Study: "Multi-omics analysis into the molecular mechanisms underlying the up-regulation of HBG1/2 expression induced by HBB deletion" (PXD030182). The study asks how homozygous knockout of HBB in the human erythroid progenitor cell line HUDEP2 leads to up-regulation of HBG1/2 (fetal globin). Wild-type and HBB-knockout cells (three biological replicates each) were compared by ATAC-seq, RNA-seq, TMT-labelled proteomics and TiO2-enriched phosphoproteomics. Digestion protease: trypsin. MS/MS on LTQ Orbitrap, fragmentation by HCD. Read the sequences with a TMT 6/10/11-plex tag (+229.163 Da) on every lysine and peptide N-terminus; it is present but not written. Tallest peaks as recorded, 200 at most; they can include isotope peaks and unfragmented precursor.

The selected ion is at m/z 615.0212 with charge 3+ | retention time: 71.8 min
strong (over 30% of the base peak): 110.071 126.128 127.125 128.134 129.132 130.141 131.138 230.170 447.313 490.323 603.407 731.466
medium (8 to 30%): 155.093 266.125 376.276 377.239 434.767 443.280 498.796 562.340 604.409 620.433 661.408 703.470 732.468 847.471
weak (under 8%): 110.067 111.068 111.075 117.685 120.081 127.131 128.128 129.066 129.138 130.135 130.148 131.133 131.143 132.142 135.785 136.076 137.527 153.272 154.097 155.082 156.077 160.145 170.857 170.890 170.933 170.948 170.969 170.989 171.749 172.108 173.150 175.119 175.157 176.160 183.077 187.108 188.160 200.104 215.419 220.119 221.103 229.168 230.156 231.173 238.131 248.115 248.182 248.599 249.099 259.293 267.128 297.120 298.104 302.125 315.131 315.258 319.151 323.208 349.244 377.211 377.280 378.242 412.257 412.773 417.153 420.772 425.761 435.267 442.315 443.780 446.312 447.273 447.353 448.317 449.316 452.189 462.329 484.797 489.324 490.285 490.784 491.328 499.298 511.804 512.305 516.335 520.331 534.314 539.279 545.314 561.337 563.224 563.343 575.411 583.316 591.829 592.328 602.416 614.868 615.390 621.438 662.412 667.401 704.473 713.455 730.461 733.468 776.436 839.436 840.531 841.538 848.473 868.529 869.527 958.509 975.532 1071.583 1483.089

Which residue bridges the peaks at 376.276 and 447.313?
The separation is 71.037, consistent with alanine (A) at residue mass 71.037.

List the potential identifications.
FLLQHQADVN[Deamidated]AK, probability 99%

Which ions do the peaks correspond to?
376.28 is y1, 447.31 is y2, 562.34 is y3, 661.41 is y4, 776.44 is y5, 847.47 is y6, 975.53 is y7, 377.24 is b1, 490.32 is b2, 603.41 is b3, 731.47 is b4, 868.53 is b5, 434.77 is b5(2+), 498.80 is b6(2+), 534.31 is b7(2+), 591.83 is b8(2+), 545.31 is y3-NH3, 958.51 is y7-NH3, 713.46 is b4-H2O, 425.76 is b5-H2O(2+), 490.29 is b6-NH3(2+), 583.32 is b8-NH3(2+), 349.24 is a1, 462.33 is a2, 575.41 is a3, 703.47 is a4, 840.53 is a5, 172.11 is internal-QA-CO, 200.10 is internal-QA, 238.13 is internal-QH-CO, 266.13 is internal-QH, 315.13 is internal-QAD, 452.19 is internal-HQAD, 110.07 is Imm-H, 120.08 is Imm-F, 230.17 is whole tag, 126.13 is reporter ion, 127.13 is reporter ion, 127.13 is reporter ion, 128.13 is reporter ion, 128.13 is reporter ion, 129.13 is reporter ion, 129.14 is reporter ion, 130.14 is reporter ion, 130.14 is reporter ion, 130.15 is reporter ion, 131.13 is reporter ion, 131.14 is reporter ion, 131.14 is reporter ion, 111.08 is Imm-H M+1, 132.14 is reporter ion M+1, 231.17 is whole tag M+1, 267.13 is internal-QH M+1, 377.28 is y1 M+1, 378.24 is b1 M+1, 435.27 is b5(2+) M+1, 448.32 is y2 M+1, 449.32 is y2 M+2, 490.78 is b6-NH3(2+) M+1, 491.33 is b2 M+1, 499.30 is b6(2+) M+1, 563.34 is y3 M+1, 592.33 is b8(2+) M+1, 604.41 is b3 M+1, 662.41 is y4 M+1, 704.47 is a4 M+1, 732.47 is b4 M+1, 733.47 is b4 M+2, 841.54 is a5 M+1, 848.47 is y6 M+1, 869.53 is b5 M+1

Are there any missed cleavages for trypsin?
It has none.